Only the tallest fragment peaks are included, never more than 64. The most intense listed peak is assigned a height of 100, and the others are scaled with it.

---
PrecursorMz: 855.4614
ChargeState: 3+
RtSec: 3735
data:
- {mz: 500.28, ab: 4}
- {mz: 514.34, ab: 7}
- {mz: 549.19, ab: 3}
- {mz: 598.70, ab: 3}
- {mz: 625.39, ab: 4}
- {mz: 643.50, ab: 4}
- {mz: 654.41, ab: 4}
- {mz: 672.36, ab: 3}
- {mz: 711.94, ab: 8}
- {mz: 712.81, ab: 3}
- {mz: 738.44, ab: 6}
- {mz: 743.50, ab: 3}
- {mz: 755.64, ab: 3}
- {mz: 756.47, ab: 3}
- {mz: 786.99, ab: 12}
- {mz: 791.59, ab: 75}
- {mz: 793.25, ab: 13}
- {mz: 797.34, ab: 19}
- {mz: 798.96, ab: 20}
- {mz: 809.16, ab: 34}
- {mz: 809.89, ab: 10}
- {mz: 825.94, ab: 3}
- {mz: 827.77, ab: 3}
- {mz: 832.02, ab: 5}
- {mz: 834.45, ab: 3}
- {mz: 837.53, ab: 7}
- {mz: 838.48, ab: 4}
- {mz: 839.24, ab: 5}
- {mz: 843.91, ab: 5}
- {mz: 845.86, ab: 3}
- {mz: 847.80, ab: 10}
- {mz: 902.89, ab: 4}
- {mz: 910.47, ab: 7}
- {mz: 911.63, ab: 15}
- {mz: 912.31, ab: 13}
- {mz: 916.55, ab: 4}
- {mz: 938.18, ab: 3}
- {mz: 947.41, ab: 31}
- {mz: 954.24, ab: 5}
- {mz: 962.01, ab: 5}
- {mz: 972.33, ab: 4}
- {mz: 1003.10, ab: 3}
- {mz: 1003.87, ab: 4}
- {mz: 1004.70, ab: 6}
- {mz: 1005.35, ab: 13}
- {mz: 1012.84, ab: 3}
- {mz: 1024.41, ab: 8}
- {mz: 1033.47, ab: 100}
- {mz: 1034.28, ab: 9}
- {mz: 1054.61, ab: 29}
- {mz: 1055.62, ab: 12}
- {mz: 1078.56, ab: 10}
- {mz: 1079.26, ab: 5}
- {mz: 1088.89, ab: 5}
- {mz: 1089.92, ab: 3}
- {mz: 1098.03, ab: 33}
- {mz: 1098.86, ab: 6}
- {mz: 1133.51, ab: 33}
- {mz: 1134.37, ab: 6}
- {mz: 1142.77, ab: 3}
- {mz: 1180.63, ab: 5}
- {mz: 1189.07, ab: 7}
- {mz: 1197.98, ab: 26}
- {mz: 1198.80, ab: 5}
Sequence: AVEAEGDAQTGINIVLRALEEPIR
ID confidence: 0.99
Mods: none; Chemical formula: C110H186N32O38; Bonds covered: 13 of 23; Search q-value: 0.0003; Source protein: Chaperonin GroEL (groEL, P28598); Species: Bacillus subtilis; Observed mass: 2563.362 Da; Order not fixed by the main ion series: A1-V2, G11-I12, N13-L16, R17-A18, L19-E20, E21-R24
Fragment assignments:
- 500.28: b5
- 514.34: y4
- 672.36: b7
- 711.94: y12++
- 738.44: y6-H2O
- 756.47: y6
- 791.59: b16++
- 797.34: y14++
- 798.96: y22+++
- 847.80: y15++
- 911.63: y16++
- 947.41: y17++
- 972.33: b10
- 1004.70: y18++
- 1024.41: y19-H2O++ or y19-NH3++
- 1033.47: y19++
- 1078.56: y9-H2O
- 1098.03: y20++
- 1133.51: y21++
- 1197.98: y22++

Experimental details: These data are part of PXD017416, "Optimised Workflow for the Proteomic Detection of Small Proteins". Taxonomy: Bacillus subtilis subsp. subtilis str. 168. Sample conditions: strain: 168 trp+; material: cells (intracellular proteins); extract: Arg-C digest; method: LTQ Orbitrap Elite, CID. Ions fragmented via CID. Fragment tolerance: 0.5 m/z.